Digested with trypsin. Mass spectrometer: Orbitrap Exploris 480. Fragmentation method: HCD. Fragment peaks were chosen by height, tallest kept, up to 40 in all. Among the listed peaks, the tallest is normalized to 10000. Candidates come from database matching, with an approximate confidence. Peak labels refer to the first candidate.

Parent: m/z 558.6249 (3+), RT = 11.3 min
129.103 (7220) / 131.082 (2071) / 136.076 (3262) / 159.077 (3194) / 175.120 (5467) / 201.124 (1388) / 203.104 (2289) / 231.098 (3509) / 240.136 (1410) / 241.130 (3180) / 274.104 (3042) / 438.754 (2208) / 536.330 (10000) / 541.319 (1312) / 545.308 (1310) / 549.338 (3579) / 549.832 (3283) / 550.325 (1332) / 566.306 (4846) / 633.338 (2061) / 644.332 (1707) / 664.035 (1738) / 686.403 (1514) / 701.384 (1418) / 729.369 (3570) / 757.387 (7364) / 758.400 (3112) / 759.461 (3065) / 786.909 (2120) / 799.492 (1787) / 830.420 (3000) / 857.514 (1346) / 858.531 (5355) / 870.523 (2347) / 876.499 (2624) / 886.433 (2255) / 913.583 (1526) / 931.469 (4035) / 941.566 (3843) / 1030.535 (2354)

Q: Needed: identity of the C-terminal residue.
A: That is lysine (K).

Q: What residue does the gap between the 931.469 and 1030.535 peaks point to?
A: Here the gap is 99.066, a match for valine (V) with its residue mass of 99.068.

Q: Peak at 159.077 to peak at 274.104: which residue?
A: The interval measures 115.027 and matches aspartate (D), residue mass 115.027.

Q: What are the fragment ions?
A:
566.306: y(6)
729.369: y(7) +Y
830.420: y(8) +T
931.469: y(9) +T
1030.535: y(10) +V
758.400: y(14)(2+)
786.909: y(15)(2+) +G
159.077: b(2) +TG
274.104: b(3) +D
644.332: b(6) +IEK
129.103: y(1)-18
131.082: a(2)
136.076: imm(Y)

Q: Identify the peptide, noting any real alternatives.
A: TGDIEKVTTYGAHGPK (secure)